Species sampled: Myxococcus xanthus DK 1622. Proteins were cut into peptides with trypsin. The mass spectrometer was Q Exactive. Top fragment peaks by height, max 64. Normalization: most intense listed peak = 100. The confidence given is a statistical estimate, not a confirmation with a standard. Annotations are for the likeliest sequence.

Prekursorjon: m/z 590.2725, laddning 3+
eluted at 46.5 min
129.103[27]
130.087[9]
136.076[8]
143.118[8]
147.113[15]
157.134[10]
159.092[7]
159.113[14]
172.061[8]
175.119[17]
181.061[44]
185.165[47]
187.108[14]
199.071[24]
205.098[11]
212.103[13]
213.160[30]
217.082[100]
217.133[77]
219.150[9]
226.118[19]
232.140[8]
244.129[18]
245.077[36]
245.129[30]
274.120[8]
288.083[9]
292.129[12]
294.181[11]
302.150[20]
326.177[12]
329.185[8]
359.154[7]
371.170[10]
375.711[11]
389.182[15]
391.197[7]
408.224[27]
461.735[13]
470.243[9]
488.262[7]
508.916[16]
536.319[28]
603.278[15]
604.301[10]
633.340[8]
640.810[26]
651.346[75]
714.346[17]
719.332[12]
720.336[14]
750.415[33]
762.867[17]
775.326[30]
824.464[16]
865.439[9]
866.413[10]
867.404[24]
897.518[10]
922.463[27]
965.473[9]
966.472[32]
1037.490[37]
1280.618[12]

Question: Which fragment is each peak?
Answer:
| m/z | ion |
|---|---|
| 147.113 | y1 +K |
| 294.181 | y2 +F |
| 408.224 | y3 +N |
| 536.319 | y4 +K |
| 651.346 | y5 +N[Deamidated] |
| 326.177 | y5++ |
| 750.415 | y6 +V |
| 375.711 | y6++ |
| 865.439 | y7 +D |
| 922.463 | y8 +G |
| 461.735 | y8++ |
| 1037.490 | y9 +D |
| 1280.618 | y12 +GSV |
| 640.810 | y12++ |
| 714.346 | y13++ +F |
| 762.867 | y14++ +P |
| 508.916 | y14+++ |
| 245.077 | b2 +DE |
| 129.103 | y1-H2O |
| 130.087 | y1-NH3 |
| 391.197 | y3-NH3 |
| 217.082 | a2 |
| 159.113 | SV-CO internal |
| 187.108 | SV internal |
| 205.098 | FG internal |
| 217.133 | PF-CO internal |
| 244.129 | N[Deamidated]K internal |
| 245.129 | PF internal |
| 274.120 | FGS-H2O internal |
| 288.083 | DGD internal |
| 292.129 | FGS internal |
| 302.150 | PFG internal |
| 359.154 | GSVD internal |
| 389.182 | PFGS internal |
| 603.278 | PFGSVD internal |

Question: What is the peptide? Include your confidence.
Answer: DEPFGSVDGDVN[Deamidated]KNFK
Estimated confidence: near certain, 99%